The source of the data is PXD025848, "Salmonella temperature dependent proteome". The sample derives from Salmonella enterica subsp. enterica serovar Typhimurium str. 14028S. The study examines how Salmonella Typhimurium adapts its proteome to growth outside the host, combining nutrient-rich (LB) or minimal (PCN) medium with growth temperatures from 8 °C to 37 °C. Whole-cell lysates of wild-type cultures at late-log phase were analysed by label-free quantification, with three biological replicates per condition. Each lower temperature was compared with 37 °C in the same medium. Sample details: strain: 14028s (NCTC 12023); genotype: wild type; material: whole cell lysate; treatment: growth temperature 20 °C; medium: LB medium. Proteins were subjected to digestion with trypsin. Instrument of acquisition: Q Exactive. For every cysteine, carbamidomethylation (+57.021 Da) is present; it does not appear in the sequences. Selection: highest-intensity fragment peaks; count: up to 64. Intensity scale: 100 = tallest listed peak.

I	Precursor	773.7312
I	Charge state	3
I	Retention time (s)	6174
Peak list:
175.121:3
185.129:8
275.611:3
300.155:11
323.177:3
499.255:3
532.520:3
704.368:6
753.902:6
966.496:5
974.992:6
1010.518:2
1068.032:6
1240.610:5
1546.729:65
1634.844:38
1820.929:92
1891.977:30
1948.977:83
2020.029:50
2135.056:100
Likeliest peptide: ALDAGAWQVINYREESIVER
Estimated probability: 0.90
Modifications: none; Molecular formula: C102H159N29O33; Calculated mass: 2318.1655 Da; Matched intensity: 85%; Backbone bonds with an ion: 9 of 19; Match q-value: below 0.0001; Order not shown by the fragments: A1-L2, I10-E19
Annotated peaks: 175.121 is y1 | 185.129 is b2 | 300.155 is b3 | 499.255 is b6 | 704.368 is y11(2+) | 753.902 is y12(2+) | 966.496 is y16-17(2+) | 974.992 is y16(2+) | 1010.518 is y17(2+) | 1068.032 is y18(2+) | 1634.844 is y13 | 1820.929 is y14 | 1891.977 is y15 | 1948.977 is y16 | 2020.029 is y17 | 2135.056 is y18